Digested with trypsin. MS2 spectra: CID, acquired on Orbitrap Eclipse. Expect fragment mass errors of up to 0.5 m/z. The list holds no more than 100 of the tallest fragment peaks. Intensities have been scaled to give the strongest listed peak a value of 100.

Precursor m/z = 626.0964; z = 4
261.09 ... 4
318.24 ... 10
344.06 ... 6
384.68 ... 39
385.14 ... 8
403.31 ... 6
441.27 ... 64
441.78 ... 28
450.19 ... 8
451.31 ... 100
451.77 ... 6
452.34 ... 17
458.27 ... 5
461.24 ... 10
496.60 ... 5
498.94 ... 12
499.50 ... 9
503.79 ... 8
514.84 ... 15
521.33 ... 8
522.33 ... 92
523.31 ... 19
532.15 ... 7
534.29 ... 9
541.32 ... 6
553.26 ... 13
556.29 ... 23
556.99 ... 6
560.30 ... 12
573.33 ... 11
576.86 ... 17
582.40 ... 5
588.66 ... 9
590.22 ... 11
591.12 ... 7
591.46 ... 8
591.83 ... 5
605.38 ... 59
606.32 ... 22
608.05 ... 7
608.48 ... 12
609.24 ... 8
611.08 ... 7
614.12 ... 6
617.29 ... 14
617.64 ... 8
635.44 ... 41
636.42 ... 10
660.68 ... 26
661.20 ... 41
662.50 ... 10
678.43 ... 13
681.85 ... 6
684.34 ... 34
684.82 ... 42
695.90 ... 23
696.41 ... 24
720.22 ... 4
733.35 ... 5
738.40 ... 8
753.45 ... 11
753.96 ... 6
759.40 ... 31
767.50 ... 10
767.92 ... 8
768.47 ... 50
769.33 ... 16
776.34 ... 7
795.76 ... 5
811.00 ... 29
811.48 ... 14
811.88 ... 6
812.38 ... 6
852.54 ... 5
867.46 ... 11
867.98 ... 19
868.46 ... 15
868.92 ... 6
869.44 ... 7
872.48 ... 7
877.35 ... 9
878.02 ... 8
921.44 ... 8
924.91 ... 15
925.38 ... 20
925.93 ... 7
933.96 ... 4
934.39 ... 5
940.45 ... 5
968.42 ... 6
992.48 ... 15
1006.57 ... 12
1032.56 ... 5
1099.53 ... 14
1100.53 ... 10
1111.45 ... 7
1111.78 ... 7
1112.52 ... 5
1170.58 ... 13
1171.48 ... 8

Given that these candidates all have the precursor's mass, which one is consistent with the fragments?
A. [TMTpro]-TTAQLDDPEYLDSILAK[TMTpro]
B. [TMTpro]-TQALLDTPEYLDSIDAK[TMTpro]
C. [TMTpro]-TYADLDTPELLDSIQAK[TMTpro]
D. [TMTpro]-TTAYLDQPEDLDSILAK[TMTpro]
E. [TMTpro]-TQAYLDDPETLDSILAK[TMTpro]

Which one? E, [TMTpro]-TQAYLDDPETLDSILAK[TMTpro]. b and y ions matched to peaks: 8 for A, 4 for B, 4 for C, 6 for D and 14 for E.

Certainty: very strong, 99%
Identified fragments:
- y3++, 318.24
- b4++, 384.68
- b5++, 441.27
- y1, 451.31
- y2, 522.33
- y2 13C, 523.31
- b2, 534.29
- b3, 605.38
- b3 13C, 606.32
- y3, 635.44
- y3 13C, 636.42
- y10++, 695.90
- y11++, 753.45
- b11-H2O++, 767.50
- b4, 768.47
- b4 13C, 769.33
- y12++, 811.00
- y13++, 867.46
- b13-H2O++, 868.46
- b13++, 877.35
- b14-H2O++, 924.91
- b14++, 933.96